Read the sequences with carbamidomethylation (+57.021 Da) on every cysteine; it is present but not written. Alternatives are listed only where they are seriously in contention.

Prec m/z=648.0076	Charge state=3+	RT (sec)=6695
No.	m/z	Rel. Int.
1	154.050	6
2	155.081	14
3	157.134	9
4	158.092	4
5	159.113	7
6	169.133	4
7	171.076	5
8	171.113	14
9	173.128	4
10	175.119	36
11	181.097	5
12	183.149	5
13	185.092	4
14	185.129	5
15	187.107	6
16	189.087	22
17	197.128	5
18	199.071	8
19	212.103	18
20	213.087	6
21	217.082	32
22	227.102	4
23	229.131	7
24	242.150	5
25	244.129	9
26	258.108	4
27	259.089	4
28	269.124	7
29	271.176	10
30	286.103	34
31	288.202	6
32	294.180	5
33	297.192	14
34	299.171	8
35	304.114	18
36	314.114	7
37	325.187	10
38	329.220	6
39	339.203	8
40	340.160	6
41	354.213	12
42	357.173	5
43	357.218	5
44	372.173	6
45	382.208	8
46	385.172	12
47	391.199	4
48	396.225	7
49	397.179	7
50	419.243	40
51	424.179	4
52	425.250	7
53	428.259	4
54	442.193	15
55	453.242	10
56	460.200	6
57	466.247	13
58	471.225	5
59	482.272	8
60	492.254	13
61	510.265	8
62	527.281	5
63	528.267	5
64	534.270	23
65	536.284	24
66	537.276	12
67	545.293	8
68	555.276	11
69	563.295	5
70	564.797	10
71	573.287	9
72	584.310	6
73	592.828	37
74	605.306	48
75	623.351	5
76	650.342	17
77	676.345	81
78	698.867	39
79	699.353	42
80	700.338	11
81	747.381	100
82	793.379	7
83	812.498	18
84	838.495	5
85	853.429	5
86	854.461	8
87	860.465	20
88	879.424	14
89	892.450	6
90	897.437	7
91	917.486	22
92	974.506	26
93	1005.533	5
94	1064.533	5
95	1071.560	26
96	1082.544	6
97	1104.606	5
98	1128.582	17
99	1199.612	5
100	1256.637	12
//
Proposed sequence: SESVGIIGAGPGGLAAADMLR
Probability: 0.99
Lower-ranked matches: none
Modifications: none
Theoretical neutral mass: 1940.9990 Da
Precursor mass error: +1.0 ppm
Explained intensity: 64%
Bond coverage: 18 of 20
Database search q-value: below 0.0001
Protein: Glutamate synthase, small subunit (gltD, Q5LLZ4)
Location: 148-168
Taxon: Ruegeria pomeroyi
Precursor neutral mass: 1941.001 Da
Marked peaks: internal-GP (155.081); internal-LA-CO (157.134); y1-NH3 (158.092); internal-SV-CO (159.113); internal-GI (171.113); y1 (175.119); internal-LA (185.129); internal-SV (187.107); a2 (189.087); b2-H2O (199.071); internal-GPG (212.103); b2 (217.082); internal-IGA (242.150); internal-SVG (244.129); internal-AAD (258.108); internal-GPGG (269.124); y2-NH3 (271.176); b3-H2O (286.103); y2 (288.202); internal-IGAG (299.171); b3 (304.114); internal-PGGL (325.187); b4-H2O (385.172); internal-PGGLA (396.225); y3 (419.243); b5-H2O (442.193); b5 (460.200); y11-H2O²⁺ (527.281); y4 (534.270); y11²⁺ (536.284); a6 (545.293); b6-H2O (555.276); y12²⁺ (564.797); b6 (573.287); y5 (605.306); y6 (676.345); y7 (747.381); y19-H2O²⁺ (854.461); y8 (860.465); y9 (917.486); y10 (974.506); b13-H2O (1064.533); y11 (1071.560); b13 (1082.544); y12 (1128.582); y13 (1199.612); y14 (1256.637)

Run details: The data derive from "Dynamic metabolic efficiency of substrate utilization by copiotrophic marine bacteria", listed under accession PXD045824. The study covers Alteromonas macleodii and Ruegeria pomeroyi DSS-3. Recorded for this sample: strain: DSS-3; material: cells; medium: glucose + acetate. The peptides result from digestion with trypsin. Acquired on Orbitrap Fusion.